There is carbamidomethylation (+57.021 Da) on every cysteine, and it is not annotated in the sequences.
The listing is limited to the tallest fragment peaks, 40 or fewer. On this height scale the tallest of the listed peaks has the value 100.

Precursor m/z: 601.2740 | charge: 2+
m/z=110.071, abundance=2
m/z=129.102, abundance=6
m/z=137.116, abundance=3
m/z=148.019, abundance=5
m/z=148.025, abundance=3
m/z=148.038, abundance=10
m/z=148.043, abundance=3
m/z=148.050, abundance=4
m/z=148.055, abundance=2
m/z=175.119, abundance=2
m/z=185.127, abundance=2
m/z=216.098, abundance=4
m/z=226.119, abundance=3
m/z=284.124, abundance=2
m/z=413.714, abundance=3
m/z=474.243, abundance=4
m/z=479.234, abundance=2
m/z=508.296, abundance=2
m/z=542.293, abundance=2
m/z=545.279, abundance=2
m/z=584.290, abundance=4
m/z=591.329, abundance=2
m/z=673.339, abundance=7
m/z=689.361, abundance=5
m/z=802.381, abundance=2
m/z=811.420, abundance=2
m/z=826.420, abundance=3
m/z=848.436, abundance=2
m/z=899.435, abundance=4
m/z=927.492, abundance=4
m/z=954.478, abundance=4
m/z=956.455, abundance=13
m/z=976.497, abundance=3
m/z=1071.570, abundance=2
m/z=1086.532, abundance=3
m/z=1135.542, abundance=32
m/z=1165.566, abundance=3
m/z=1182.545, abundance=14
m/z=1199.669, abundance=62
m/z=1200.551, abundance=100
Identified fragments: 185.13 y1, 542.29 y5, 689.36 y6, 826.42 y7, 413.71 y7++, 954.48 y9, 110.07 H immonium
Best match: SCGAHFANTAR(+10)
Match confidence: 85%
Other candidates: none
Mods: a heavy SILAC label on R11
Formula: C42[13C]6H74N14[15N]4O16S
Monoisotopic mass: 1200.5334 Da
Precursor error: +0.1 ppm
Explained intensity: 6%
Bonds covered: 5 of 10
Taxon: Homo sapiens
Neutral mass: 1200.533 Da
Residues the ladder does not order: S1-C2, G3-A4, A7-A10

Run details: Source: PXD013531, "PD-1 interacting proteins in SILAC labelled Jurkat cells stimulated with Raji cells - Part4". Derived from Homo sapiens. Conditions of this sample: strain: Jurkat T cells with heavy-labelled Raji B cells; material: PD-1-OST affinity-purified complexes from cell lysate; extract: Strep-Tactin affinity purification. The proteins had been digested by trypsin. Spectra were acquired on Orbitrap Fusion Lumos. These are deconvoluted peaks, so an ion of higher charge, the precursor included, can appear at its 1+ m/z.